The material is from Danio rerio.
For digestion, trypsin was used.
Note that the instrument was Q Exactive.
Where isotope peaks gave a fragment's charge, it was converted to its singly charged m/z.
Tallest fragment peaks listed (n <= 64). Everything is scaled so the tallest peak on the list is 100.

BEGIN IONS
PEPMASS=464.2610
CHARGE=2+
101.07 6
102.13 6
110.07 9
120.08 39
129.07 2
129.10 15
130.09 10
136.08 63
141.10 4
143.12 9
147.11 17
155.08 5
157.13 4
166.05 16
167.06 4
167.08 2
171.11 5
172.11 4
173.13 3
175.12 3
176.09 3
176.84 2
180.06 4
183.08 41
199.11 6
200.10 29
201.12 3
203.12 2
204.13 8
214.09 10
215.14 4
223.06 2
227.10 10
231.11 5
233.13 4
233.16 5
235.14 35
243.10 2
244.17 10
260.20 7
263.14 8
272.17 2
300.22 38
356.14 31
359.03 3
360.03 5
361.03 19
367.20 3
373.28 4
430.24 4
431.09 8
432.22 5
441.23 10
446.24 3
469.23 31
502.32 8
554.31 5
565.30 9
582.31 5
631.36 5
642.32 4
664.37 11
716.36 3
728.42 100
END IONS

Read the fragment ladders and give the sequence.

For the precursor at m/z 464.2610 in charge state 2+, the neutral mass is 926.507 Da.

y series, reading in from the C-terminus, initial value water plus a proton (19.018):
y1 147.11: +128.09 = K
y2 260.20: +113.09 = L/I
y3 373.28: +113.08 = L/I
y4 502.32: +129.04 = E
y5 631.36: +129.04 = E
y6 728.42: +97.06 = P
Going from the last y ion to the whole peptide (MH+): 199.09 = a gap that fits A + Q (order open)

These singly charged ions give only part of the sequence: <199.09>PEELLK. Each L may be isoleucine.

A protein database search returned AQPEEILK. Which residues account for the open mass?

The gap of 199.09 is AQ, calculated 199.096.
The whole peptide comes to 926.507 Da, against 926.507 measured.

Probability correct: 0.99
Fragment annotation: 101.07 = imm(Q), 129.10 = y1-H2O, 130.09 = y1-NH3, 147.11 = y1, 172.11 = a2, 183.08 = b2-NH3, 200.10 = b2, 260.20 = y2, 356.14 = internal PEE, 373.28 = y3, 469.23 = internal PEEI, 502.32 = y4, 582.31 = internal PEEIL, 631.36 = y5, 728.42 = y6